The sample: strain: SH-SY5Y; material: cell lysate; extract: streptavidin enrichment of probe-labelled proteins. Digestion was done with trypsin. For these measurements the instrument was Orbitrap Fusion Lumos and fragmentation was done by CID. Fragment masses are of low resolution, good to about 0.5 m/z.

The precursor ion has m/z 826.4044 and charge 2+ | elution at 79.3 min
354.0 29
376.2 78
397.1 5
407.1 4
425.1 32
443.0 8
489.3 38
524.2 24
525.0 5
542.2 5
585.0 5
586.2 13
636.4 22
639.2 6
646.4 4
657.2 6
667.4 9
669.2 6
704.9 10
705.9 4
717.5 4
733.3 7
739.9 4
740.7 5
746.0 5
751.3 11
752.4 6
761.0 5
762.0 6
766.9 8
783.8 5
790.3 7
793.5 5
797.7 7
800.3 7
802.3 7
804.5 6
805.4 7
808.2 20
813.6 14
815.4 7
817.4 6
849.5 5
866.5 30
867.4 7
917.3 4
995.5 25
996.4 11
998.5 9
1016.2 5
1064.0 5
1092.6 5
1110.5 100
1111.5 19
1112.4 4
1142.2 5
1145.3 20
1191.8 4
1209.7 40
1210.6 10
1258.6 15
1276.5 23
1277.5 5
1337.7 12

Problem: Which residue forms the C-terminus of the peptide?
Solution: Lysine (K)

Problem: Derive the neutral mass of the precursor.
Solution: First m/z − 1.00728, then × 2: 1650.794 Da.

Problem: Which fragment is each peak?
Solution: 376.2 [y1] | 489.3 [y2] | 636.4 [y3] | 751.3 [y4] | 866.5 [y5] | 995.5 [y6] | 1110.5 [y7] | 1209.7 [y8] | 1337.7 [y10] | 704.9 [y11²⁺] | 762.0 [y13²⁺] | 443.0 [b6] | 542.2 [b7] | 657.2 [b8] | 1016.2 [b11] | 1276.5 [b13] | 849.5 [y5-NH3] | 354.0 [b5-H2O] | 425.1 [b6-H2O] | 524.2 [b7-H2O] | 639.2 [b8-H2O] | 998.5 [b11-H2O] | 1145.3 [b12-H2O] | 1258.6 [b13-H2O] | 817.4 [precursor-H2O²⁺] | 525.0 [b7-H2O M+1] | 752.4 [y4 M+1] | 867.4 [y5 M+1] | 996.4 [y6 M+1] | 1111.5 [y7 M+1] | 1210.6 [y8 M+1] | 1277.5 [b13 M+1]

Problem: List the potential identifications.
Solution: EGGAGAVDEDDFIK(tmt) (0.99)